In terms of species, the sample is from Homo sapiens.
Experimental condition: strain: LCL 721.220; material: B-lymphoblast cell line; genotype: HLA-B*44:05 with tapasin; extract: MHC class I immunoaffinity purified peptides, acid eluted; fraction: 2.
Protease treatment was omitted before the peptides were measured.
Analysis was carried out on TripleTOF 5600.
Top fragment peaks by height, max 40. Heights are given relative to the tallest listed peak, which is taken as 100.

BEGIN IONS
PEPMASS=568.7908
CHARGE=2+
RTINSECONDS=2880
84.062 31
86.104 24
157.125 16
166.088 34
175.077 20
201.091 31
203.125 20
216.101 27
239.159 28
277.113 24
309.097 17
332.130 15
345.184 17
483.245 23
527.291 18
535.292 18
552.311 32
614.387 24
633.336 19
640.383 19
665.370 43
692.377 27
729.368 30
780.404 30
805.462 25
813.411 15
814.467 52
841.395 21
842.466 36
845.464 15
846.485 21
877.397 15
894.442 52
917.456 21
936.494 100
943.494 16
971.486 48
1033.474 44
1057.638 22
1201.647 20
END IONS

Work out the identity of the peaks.
y1 +F at 166.088, y5 at 692.377, y6 +I at 805.462, y7 +M at 936.494, b2 +AE at 201.091, b3 +M at 332.130, b6 +IRQ at 729.368, b7 +I at 842.466, b8 +E at 971.486, y2-H2O at 277.113, a7 at 814.467

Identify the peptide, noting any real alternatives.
{"AEMIRQIEF": 0.99}

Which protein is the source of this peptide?
LisH domain-containing protein ARMC9 (ARMC9, Q7Z3E5), residues 557 to 565.

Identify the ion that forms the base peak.
m/z 936.494 is assigned as y7, that is, the last 7 residues (MIRQIEF), charge 1+.

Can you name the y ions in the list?
y1, y5, y6 and y7.

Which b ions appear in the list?
b2, b3, b6, b7 and b8.